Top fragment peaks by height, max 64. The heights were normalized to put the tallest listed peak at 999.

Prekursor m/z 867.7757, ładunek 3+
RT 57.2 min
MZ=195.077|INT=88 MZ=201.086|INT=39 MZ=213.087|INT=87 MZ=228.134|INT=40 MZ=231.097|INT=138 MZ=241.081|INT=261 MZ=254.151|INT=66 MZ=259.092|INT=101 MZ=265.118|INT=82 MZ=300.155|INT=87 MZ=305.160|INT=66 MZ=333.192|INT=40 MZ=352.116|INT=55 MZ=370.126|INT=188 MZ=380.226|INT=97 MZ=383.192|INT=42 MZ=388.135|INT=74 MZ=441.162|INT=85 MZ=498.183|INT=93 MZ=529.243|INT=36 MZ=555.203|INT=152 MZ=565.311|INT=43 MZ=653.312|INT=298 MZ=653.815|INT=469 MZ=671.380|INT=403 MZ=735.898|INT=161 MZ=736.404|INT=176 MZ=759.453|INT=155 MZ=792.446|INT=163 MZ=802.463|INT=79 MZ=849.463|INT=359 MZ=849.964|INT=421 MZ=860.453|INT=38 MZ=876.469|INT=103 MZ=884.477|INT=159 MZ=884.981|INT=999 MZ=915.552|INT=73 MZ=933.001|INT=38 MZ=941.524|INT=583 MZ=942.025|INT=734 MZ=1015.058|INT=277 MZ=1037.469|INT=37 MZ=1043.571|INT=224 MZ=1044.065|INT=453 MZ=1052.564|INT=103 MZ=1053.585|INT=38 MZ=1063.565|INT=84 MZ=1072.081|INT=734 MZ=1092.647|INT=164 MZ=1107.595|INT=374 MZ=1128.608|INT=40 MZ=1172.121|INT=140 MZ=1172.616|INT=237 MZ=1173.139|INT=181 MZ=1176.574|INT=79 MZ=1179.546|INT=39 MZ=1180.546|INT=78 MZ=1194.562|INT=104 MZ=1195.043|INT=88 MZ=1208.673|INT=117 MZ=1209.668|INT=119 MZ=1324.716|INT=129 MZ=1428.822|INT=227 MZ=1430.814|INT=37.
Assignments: 759.45 y6, 380.23 y6²⁺, 671.38 y12²⁺, 735.90 y13²⁺ +E, 792.45 y14²⁺ +L, 849.46 y15²⁺ +N, 884.98 y16²⁺ +A, 941.52 y17²⁺ +I, 1015.06 y18²⁺ +F, 1043.57 y19²⁺ +G, 1072.08 y20²⁺ +G, 1107.60 y21²⁺ +A, 1172.12 y22²⁺ +E, 259.09 b2 +EE, 388.14 b3 +E, 1128.61 y10-NH3, 1324.72 y12-NH3, 876.47 y16-NH3²⁺, 933.00 y17-NH3²⁺, 1063.57 y20-NH3²⁺, 241.08 b2-H2O, 370.13 b3-H2O, 441.16 b4-H2O, 498.18 b5-H2O, 555.20 b6-H2O, 231.10 a2, 201.09 int(EA), 228.13 int(NL), 300.16 int(LAD), 736.40 y13²⁺ isotope, 849.96 y15²⁺ isotope, 942.03 y17²⁺ isotope, 1044.07 y19²⁺ isotope, 1172.62 y22²⁺ isotope
Leading candidate: EEEAGGFIANLEPVSLADREVISR
Conf.: near certain
Modified residues: none
Chemical formula: C112H181N31O40
Explained intensity: 73%
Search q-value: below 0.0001
Taxon: Homo sapiens

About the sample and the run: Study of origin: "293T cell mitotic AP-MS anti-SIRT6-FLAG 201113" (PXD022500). Sampled organism(s): Homo sapiens. Experimental condition: strain: HEK293T; material: cells; treatment: paclitaxel (mitotic arrest); time: mitosis; medium: DMEM with 10% fetal bovine serum; extract: anti-FLAG immunoprecipitation, in-gel digest. The digest was prepared with trypsin. Acquired on Q Exactive HF with HCD.